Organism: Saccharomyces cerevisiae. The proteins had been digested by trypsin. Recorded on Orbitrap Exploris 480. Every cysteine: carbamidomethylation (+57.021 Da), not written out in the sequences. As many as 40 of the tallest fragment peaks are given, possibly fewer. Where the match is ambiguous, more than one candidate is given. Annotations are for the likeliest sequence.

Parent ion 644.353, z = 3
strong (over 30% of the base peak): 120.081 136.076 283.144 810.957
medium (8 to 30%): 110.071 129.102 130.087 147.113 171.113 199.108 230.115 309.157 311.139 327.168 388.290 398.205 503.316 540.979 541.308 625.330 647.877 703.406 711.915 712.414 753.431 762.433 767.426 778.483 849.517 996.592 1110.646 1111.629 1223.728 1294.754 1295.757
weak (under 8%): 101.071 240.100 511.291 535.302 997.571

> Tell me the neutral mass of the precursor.
The value is 1930.037 Da, the product of (m/z − 1.00728) and 3.

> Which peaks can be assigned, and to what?
147.113 y1 +K; 388.290 y3 +KI; 503.316 y4 +D; 778.483 y6 +FK; 849.517 y7 +A; 996.592 y8 +F; 1110.646 y9 +N; 1223.728 y10 +L; 1294.754 y11 +A; 647.877 y11 2+; 711.915 y12 2+ +Q; 762.433 y13 2+ +T; 810.957 y14 2+ +P; 540.979 y14 3+; 311.139 b2 +YF; 129.102 y1-H2O; 130.087 y1-NH3; 703.406 y12-NH3 2+; 753.431 y13-H2O 2+; 283.144 a2; 171.113 internal PT-CO; 199.108 internal PT; 230.115 internal TQ; 309.157 internal PTQ-H2O; 327.168 internal PTQ; 398.205 internal PTQA; 511.291 internal PTQAL; 625.330 internal PTQALN; 101.071 immonium Q; 120.081 immonium F; 136.076 immonium Y; 541.308 y14 3+ 13C; 712.414 y12 2+ 13C; 1295.757 y11 13C

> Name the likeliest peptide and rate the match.
YFPTQALNFAFKDKIK - confident, 99%